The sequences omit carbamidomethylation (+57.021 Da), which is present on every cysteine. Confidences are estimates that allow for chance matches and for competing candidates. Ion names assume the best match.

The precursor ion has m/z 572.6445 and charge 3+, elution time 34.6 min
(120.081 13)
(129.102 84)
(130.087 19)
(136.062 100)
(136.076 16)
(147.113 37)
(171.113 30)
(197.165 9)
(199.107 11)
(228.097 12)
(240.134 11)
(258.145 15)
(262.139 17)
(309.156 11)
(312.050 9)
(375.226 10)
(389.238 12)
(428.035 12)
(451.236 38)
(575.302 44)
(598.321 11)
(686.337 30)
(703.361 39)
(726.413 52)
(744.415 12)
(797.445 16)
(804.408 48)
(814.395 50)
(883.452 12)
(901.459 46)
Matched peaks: 147.113 -> y1, 389.238 -> y3, 575.302 -> y5, 703.361 -> y6, 804.408 -> y7, 901.459 -> y8, 451.236 -> y8 2+, 129.102 -> y1-H2O, 130.087 -> y1-NH3, 258.145 -> y2-H2O, 686.337 -> y6-NH3, 883.452 -> y8-H2O, 726.413 -> b8-H2O, 797.445 -> b9-H2O, 171.113 -> int IG, 199.107 -> int PT
Candidate peptides:
1. KIGSISGTAPTQGELEK	0.90
Calculated monoisotopic mass: 1714.9101 Da | Error: +0.9 ppm | Share of listed intensity explained: 65% | Bonds covered: 6 of 16 | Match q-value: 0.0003 | Observed mass: 1714.912 Da | Order taken from the database: K1-A9, G13-E14, L15-E16

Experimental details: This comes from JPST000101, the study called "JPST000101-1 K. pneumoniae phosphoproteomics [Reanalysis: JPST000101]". Material from Klebsiella pneumoniae was analysed. The sample: extract: phosphopeptide enrichment. Peptides were generated by digestion with trypsin. Instrument of acquisition: TripleTOF 5600.